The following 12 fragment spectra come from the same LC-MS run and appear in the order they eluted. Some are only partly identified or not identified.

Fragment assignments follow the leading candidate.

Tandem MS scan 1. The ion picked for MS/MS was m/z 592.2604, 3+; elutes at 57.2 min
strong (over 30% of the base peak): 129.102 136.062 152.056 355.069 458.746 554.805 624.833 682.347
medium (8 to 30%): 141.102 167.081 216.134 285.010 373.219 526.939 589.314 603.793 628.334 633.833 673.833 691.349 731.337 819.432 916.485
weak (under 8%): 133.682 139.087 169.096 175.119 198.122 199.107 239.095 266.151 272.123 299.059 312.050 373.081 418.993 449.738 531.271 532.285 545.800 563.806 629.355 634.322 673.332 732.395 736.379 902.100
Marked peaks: 175.119 y1 +R, 373.219 y3 +PT, 603.793 y9++, 216.134 b2 +SK, 449.738 y7-H3PO4++, 554.805 y9-H3PO4++, 673.833 y11-H3PO4++, 731.337 y12-H3PO4++, 198.122 b2-H2O, 199.107 b2-NH3
Candidate peptides:
* SKDAS(ph)PINRWS(ph)PTR | favoured, 75%
* S(ph)KDASPINRWS(ph)PTR | outside chance, 10%

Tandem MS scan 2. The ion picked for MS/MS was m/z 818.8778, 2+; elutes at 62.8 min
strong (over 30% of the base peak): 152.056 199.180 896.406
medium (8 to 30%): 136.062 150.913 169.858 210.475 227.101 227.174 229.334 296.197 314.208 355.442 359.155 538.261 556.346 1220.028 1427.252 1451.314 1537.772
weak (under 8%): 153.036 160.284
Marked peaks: 359.155 y3 +PEN, 227.174 b2 +IL, 314.208 b3 +S, 896.406 y8-H3PO4, 296.197 b3-H2O, 199.180 a2
Candidate peptides:
* ILSEVTPDQS(ph)KPEN | favoured, 80%
* ILSEVT(ph)PDQSKPEN | outside chance, 5%

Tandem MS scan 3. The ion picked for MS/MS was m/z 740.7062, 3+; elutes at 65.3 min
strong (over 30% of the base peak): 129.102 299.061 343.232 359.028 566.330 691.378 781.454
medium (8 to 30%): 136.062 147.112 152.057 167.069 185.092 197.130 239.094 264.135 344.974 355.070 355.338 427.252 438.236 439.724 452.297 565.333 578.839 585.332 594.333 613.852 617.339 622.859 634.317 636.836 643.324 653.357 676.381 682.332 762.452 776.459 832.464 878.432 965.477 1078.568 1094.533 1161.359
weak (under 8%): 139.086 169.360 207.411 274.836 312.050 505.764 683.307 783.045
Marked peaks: 147.112 y1 +K, 343.232 y3 +PV, 878.432 y8, 439.724 y8++, 965.477 y9 +S, 1078.568 y10 +L, 636.836 y12++ +PP, 653.357 b7, 781.454 b8 +K, 129.102 y1-H2O, 622.859 b13-H3PO4++, 438.236 int. PSGPV, 566.330 int. PSGPVK
Candidate peptides:
* KSPSGPVKS(ph)PPLSPVGTT(ph)PVK | uncertain, 55%
* KSPSGPVKS(ph)PPLSPVGT(ph)TPVK | outside chance, 25%

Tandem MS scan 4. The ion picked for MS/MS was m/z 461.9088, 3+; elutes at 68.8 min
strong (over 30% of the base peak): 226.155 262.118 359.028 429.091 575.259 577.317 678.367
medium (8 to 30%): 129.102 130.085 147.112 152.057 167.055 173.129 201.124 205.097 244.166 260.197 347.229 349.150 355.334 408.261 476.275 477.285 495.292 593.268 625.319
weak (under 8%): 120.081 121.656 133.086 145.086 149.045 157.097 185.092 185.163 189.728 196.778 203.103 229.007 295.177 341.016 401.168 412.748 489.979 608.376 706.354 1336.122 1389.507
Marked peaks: 147.112 y1 +K, 260.197 y2 +L, 347.229 y3 +S, 476.275 y4 +E, 577.317 y5 +T, 678.367 y6 +T, 226.155 b2 +KP, 593.268 b5 +S(ph)IS, 706.354 b6 +I, 129.102 y1-H2O, 130.085 y1-NH3, 295.177 b3-H3PO4, 408.261 b4-H3PO4, 495.292 b5-H3PO4, 575.259 b5-H2O, 608.376 b6-H3PO4, 173.129 int. IS-CO, 185.092 int. TT-H2O, 201.124 int. IS, 203.103 int. TT
Candidate peptides:
* KPS(ph)ISITTESLK | probable, 95%

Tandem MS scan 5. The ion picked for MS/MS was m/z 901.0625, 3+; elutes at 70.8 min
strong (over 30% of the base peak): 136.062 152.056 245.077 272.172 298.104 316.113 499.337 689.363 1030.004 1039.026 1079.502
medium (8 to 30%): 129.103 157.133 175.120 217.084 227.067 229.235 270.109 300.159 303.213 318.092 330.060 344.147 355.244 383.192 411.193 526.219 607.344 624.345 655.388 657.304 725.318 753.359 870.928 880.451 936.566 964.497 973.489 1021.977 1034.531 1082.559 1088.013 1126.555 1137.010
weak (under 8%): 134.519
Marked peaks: 303.213 y2 +RK, 499.337 y4 +PV, 753.359 y6 +SS(ph), 1034.531 y9 +PLA, 1021.977 y19++, 1079.502 y20++ +D, 1137.010 y21++ +D, 245.077 b2 +ED, 316.113 b3 +A, 129.103 y1-H2O, 655.388 y6-H3PO4, 936.566 y9-H3PO4, 1088.013 y21-H3PO4++, 227.067 b2-H2O, 298.104 b3-H2O, 411.193 b4-H2O, 526.219 b5-H2O, 217.084 a2, 300.159 int. DAL, 318.092 int. DDS, 344.147 int. LDD
Candidate peptides:
* EDALDDSVSSSSVHAS(ph)PLASS(ph)PVRK | uncertain, 55%
* EDALDDSVSSSSVHAS(ph)PLAS(ph)SPVRK | outside chance, 10%
* EDALDDSVSSSS(ph)VHASPLASS(ph)PVRK | outside chance, 10%
* EDALDDSVS(ph)SSSVHASPLASS(ph)PVRK | outside chance, 5%

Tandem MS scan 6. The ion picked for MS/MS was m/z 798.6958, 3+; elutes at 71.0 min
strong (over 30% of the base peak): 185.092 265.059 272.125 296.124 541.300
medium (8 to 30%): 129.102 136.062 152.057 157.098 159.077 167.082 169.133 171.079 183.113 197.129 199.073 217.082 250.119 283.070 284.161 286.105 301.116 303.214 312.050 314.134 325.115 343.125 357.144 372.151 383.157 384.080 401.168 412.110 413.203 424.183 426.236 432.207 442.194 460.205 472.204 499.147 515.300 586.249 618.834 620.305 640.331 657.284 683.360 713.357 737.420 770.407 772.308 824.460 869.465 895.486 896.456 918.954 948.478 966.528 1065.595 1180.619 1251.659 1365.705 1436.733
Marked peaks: 283.070 y2 +S(ph)P, 412.110 y3 +E, 499.147 y4 +S, 157.098 b2 +VG, 272.125 b3 +D, 460.205 b5 +ST, 713.357 b15++, 948.478 b20++, 185.092 y2-H3PO4, 265.059 y2-H2O, 314.134 y3-H3PO4, 401.168 y4-H3PO4, 472.204 y5-H3PO4, 586.249 y6-H3PO4, 657.284 y7-H3PO4, 772.308 y8-H3PO4, 918.954 y19-H3PO4++, 442.194 b5-H2O, 129.102 a2, 432.207 a5, 284.161 int. PVS, 301.116 int. DAN, 372.151 int. DANA, 384.080 int. SES(ph), 413.203 int. PVSE, 426.236 int. PVSAA, 541.300 int. PVSEK
Candidate peptides:
* VGDSTPVSEKPVSAAVDANASES(ph)P | probable, 90%

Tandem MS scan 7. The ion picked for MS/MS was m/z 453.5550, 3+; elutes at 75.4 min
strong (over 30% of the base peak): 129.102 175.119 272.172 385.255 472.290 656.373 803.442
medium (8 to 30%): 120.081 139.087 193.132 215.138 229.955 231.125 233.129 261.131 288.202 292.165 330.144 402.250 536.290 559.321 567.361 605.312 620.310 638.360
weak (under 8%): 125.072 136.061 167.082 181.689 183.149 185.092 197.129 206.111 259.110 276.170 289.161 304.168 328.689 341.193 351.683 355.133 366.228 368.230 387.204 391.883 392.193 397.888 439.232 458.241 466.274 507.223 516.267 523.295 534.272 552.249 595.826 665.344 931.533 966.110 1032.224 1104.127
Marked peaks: 175.119 y1 +R, 288.202 y2 +L, 385.255 y3 +P, 193.132 y3++, 472.290 y4 +S, 559.321 y5 +S, 656.373 y6 +P, 328.689 y6++, 803.442 y7 +F, 931.533 y8 +K, 466.274 y8++, 397.888 y10+++ +PY, 368.230 y3-NH3, 638.360 y6-H2O, 167.082 b2-H3PO4, 330.144 b3-H3PO4, 458.241 b4-H3PO4, 605.312 b5-H3PO4, 351.683 b6-H3PO4++, 185.092 int. PS, 276.170 int. KF, 292.165 int. YK, 439.232 int. YKF, 536.290 int. PYKF, 120.081 Imm-F
Candidate peptides:
* S(ph)PYKFPSSPLR | secure, 99%

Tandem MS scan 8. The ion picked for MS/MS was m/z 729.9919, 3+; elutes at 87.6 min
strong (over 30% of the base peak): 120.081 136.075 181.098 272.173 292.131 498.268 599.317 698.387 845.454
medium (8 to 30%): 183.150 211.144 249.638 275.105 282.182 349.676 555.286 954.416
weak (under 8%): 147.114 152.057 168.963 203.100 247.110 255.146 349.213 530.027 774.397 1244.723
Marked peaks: 272.173 y2 +PR, 498.268 y4 +PE, 249.638 y4++, 599.317 y5 +T, 698.387 y6 +V, 845.454 y7 +F, 292.131 b2 +YQ, 255.146 y2-NH3, 275.105 b2-NH3, 183.150 int. PL-CO, 211.144 int. PL, 282.182 int. PLA, 120.081 Imm-F, 136.075 Imm-Y
Candidate peptides:
* YQPLASTAS(ph)DNDFVTPEPR | uncertain, 40%
* YQPLAS(ph)TASDNDFVTPEPR | outside chance, 30%
* YQPLAST(ph)ASDNDFVTPEPR | outside chance, 20%

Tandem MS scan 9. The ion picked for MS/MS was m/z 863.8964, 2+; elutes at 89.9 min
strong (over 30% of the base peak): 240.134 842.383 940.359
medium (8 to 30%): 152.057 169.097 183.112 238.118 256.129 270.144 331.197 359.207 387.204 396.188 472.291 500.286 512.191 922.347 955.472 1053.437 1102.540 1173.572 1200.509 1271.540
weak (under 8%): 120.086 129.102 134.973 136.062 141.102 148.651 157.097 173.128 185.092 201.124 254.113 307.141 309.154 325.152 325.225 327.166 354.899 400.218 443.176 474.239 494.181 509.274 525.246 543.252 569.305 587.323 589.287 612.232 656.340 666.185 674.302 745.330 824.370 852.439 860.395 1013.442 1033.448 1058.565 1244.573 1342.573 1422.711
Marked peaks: 331.197 y3 +PSK, 612.232 y5 +NS(ph), 940.359 y8 +PAC(cam), 1053.437 y9 +L, 1200.509 y10 +F, 1271.540 y11 +A, 1342.573 y12 +A, 201.124 b2 +LS, 129.102 y1-H2O, 400.218 y4-H3PO4, 674.302 y6-H3PO4, 745.330 y7-H3PO4, 842.383 y8-H3PO4, 922.347 y8-H2O, 955.472 y9-H3PO4, 1102.540 y10-H3PO4, 1173.572 y11-H3PO4, 183.112 b2-H2O, 270.144 b3-H2O, 509.274 b6-H2O, 656.340 b7-H2O, 173.128 a2, 141.102 int. PA-CO, 157.097 int. SP-CO, 169.097 int. PA, 185.092 int. SP, 238.118 int. SPA-H2O, 240.134 int. PAA, 256.129 int. SPA, 327.166 int. SPAA, 387.204 int. PAAF, 500.286 int. PAAFL
Candidate peptides:
* LSSPAAFLPAC(cam)NS(ph)PSK | secure, 98%

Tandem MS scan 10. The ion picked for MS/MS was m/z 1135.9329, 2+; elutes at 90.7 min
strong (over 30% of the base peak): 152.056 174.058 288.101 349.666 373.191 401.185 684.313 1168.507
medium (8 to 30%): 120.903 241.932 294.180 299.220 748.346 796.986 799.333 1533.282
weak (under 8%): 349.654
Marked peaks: 294.180 y2 +FK, 684.313 y6, 799.333 y7 +D, 1168.507 y11, 174.058 b1 +(ac)-M, 288.101 b2 +N, 401.185 b3 +I, 373.191 a3
Candidate peptides:
* (ac)-MNISGSSC(cam)GS(ph)PNSADTSSDFK | uncertain, 55%
* (ac)-MNISGSS(ph)C(cam)GSPNSADTSSDFK | outside chance, 15%
* (ac)-MNISGS(ph)SC(cam)GSPNSADTSSDFK | outside chance, 10%
* (ac)-MNIS(ph)GSSC(cam)GSPNSADTSSDFK | outside chance, 5%

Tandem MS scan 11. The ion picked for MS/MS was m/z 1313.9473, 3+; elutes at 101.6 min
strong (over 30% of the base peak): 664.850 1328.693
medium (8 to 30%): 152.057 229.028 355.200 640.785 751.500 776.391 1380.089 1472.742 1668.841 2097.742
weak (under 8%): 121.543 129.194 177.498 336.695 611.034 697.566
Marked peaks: 776.391 y7, 1328.693 y13, 664.850 y13++, 1472.742 y15 +GS, 1668.841 y17 +PV
Candidate peptides:
* ALASIYS(ph)PDHTNNSFSSNPSTPVGSPPSLSAGTAVWSR | outside chance, 25%
* ALASIYSPDHTNNSFSSNPST(ph)PVGSPPSLSAGTAVWSR | outside chance, 5%
* ALASIYSPDHTNNSFSS(ph)NPSTPVGSPPSLSAGTAVWSR | outside chance, 5%
* ALAS(ph)IYSPDHTNNSFSSNPSTPVGSPPSLSAGTAVWSR | outside chance, 5%

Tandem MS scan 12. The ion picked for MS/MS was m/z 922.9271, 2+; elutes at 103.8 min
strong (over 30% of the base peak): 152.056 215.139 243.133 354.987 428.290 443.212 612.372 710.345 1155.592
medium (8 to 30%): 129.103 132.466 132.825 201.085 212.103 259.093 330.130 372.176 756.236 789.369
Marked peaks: 710.345 y6, 243.133 b2 +LE, 372.176 b3 +E, 443.212 b4 +A, 129.103 y1-H2O, 428.290 y4-H3PO4, 612.372 y6-H3PO4, 215.139 a2, 201.085 int. EA, 259.093 int. EE, 330.130 int. EEA
Candidate peptides:
* LEEAMSELTMPSS(ph)VLK | favoured, 65%
* LEEAMSELTMPS(ph)SVLK | outside chance, 25%

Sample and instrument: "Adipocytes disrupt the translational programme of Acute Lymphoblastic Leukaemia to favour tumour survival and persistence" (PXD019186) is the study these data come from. In terms of species, the sample is from Homo sapiens. The study asks how bone marrow adipocytes change the signalling of acute lymphoblastic leukaemia cells. Nalm-6 cells were co-cultured with 3T3-L1 adipocytes or pre-adipocytes for 24 or 72 h, then profiled by label-free phosphoproteomics. There were two biological replicates per condition, each injected twice. Digestion of the proteins employed trypsin. Spectra from Q Exactive.